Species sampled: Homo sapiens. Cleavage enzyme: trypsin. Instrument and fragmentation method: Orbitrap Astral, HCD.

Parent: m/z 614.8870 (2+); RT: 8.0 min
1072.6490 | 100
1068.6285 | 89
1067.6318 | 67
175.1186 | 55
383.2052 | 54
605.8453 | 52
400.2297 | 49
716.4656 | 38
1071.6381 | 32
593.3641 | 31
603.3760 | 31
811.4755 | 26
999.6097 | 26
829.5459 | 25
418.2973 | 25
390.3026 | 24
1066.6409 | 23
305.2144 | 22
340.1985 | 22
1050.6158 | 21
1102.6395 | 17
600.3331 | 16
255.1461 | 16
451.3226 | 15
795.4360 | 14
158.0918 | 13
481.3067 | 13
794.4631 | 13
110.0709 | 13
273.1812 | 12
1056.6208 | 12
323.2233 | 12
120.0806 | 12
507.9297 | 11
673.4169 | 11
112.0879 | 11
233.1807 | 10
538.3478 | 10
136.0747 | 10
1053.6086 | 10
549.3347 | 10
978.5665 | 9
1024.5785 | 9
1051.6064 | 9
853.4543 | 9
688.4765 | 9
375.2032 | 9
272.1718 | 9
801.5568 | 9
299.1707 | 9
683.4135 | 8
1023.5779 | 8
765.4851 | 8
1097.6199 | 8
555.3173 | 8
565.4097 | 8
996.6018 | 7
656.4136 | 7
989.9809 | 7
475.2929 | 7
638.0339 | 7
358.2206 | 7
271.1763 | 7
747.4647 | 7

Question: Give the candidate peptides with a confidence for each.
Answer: (tmtpro)-LQGLIPGAR
Confidence: very strong, 99%
Alternative assignments: nothing close

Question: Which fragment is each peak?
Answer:
112.0879: immonium R-NH3
158.0918: y1-NH3
175.1186: y1
299.1707: internal-QGL
305.2144: tag ion
383.2052: y4-NH3
390.3026: a1
400.2297: y4
418.2973: b1
603.3760: b3
683.4135: y7
716.4656: b4
811.4755: y8
829.5459: b5

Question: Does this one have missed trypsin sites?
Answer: There are none.